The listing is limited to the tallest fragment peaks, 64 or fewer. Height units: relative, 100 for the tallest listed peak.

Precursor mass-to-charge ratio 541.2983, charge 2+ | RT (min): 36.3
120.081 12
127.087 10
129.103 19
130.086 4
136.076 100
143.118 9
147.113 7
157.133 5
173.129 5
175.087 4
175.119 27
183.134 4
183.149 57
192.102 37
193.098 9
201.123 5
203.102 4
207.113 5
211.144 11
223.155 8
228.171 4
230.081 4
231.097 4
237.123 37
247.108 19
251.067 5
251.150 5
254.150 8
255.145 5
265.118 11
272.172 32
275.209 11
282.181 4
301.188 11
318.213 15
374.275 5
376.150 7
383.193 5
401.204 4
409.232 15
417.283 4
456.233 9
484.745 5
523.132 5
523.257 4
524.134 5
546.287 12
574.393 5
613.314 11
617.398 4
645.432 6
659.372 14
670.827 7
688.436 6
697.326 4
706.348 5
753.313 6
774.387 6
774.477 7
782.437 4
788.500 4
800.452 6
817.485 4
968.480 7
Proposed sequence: YTEASLVK[Carbamyl]K
How sure: highly likely
Competing matches: none
Calculated monoisotopic mass: 1080.5815 Da | Precursor error: +0.5 ppm | Explained intensity: 37% | Bonds covered: 6 of 8 | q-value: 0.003
Peak identities: 136.076 = imm(Y); 237.123 = a2; 247.108 = b2-H2O; 129.103 = y1-H2O; 318.213 = y2; 301.188 = y2-NH3; 265.118 = b2; 376.150 = b3-H2O; 147.113 = y1; 688.436 = y6; 800.452 = y7-NH3; 130.086 = y1-NH3; 617.398 = y5; 417.283 = y3; 817.485 = y7; 401.204 = int. EASL

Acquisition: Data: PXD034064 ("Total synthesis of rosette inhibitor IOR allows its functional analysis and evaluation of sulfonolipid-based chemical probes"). Digested with trypsin.